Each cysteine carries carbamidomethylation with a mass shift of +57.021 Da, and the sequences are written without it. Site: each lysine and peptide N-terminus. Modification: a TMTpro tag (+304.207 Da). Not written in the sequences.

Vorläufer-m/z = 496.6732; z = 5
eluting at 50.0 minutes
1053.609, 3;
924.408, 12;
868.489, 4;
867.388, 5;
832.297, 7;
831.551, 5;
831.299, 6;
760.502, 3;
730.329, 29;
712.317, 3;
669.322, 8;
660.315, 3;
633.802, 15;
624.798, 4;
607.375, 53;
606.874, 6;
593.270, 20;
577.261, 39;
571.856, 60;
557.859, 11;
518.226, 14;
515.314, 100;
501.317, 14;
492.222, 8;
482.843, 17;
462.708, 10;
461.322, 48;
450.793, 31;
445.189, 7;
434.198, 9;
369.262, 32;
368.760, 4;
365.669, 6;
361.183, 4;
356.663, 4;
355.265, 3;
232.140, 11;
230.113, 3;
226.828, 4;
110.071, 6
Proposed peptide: KYELAITQGHHTMEGR
Match confidence: very strong, 99%
Modifications: only the fixed ones
Error: -0.1 ppm
Cleavages seen: 13 of 15
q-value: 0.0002
Protein match: Molybdopterin oxidoreductase, iron-sulfur binding subunit (hmoA, Q6MML9)
Location: 732-747
Organism: Bdellovibrio bacteriovorus
Assignments:
1053.609, 3 unassigned;
924.408, 12 y8;
868.489, 4 unassigned;
867.388, 5 y7;
832.297, 7 unassigned;
831.551, 5 unassigned;
831.299, 6 unassigned;
760.502, 3 unassigned;
730.329, 29 y6;
712.317, 3 y6-H2O;
669.322, 8 y12²⁺;
660.315, 3 y12-H2O²⁺;
633.802, 15 y11²⁺;
624.798, 4 y11-H2O²⁺;
607.375, 53 b5²⁺;
606.874, 6 unassigned;
593.270, 20 y5;
577.261, 39 y10²⁺;
571.856, 60 b4²⁺;
557.859, 11 unassigned;
518.226, 14 y9-NH3²⁺;
515.314, 100 b3²⁺;
501.317, 14 unassigned;
492.222, 8 y4;
482.843, 17 unassigned;
462.708, 10 y8²⁺;
461.322, 48 unassigned;
450.793, 31 b2²⁺;
445.189, 7 unassigned;
434.198, 9 y7²⁺;
369.262, 32 b1²⁺;
368.760, 4 unassigned;
365.669, 6 y6²⁺;
361.183, 4 y3;
356.663, 4 y6-H2O²⁺;
355.265, 3 unassigned;
232.140, 11 y2;
230.113, 3 int. TQ;
226.828, 4 unassigned;
110.071, 6 imm H

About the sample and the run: The sample analysed here came from Bdellovibrio bacteriovorus HD100. Sample conditions: strain: HD100 and K-12 MG1655; material: cell pellet; genotype: wild type; medium: Ca/HEPES buffer. Proteins were cut into peptides with trypsin. The data come from Orbitrap Fusion Lumos.